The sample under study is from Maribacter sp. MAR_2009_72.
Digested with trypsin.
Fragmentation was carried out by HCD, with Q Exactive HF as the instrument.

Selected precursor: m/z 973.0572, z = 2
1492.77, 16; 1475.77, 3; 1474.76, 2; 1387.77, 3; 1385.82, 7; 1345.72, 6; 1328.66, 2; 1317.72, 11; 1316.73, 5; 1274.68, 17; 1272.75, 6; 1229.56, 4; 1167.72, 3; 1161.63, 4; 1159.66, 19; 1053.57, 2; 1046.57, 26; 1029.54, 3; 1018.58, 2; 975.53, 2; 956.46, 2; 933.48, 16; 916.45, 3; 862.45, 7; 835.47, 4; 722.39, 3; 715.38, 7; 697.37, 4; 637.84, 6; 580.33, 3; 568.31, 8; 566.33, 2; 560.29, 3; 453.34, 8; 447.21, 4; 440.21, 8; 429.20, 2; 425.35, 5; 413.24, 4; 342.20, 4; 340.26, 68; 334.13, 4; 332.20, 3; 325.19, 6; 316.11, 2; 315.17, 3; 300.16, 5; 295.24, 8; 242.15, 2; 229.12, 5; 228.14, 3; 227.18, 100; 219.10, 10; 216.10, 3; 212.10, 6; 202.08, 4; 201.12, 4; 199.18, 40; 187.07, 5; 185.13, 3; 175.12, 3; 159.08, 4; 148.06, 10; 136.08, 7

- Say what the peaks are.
  y1 +E 148.06, y2 +A 219.10, y3 +D 334.13, y4 +L 447.21, y5 +L 560.29, y9 1053.57, y13 1492.77, b2 +II 227.18, b3 +I 340.26, b4 +L 453.34, b10 1167.72, b12 +FA 1385.82, y3-H2O 316.11, y4-H2O 429.20, y13-H2O 1474.76, a2 199.18, a4 425.35, DA-CO internal 159.08, AL internal 185.13, DA internal 187.07, LD-CO internal 201.12, PN internal 212.10, NL internal 228.14, LD internal 229.12, LDA internal 300.16, LPN internal 325.19, FAL internal 332.20, LLD internal 342.20, ALLD internal 413.24, PNLD internal 440.21, PNLDK internal 568.31, PNLDKF internal 715.38, y13-H2O 13C 1475.77

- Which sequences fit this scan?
  IIILPNLDKFFALLDAE
Certainty: 0.99

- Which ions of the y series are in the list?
  y1, y2, y3, y4, y5, y9 and y13.

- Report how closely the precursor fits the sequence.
  The computed m/z is 973.0559; the error is therefore +1.4 ppm.

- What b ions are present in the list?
  b2, b3, b4, b10 and b12.

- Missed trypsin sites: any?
  The chain stayed uncut after K9, which makes 1.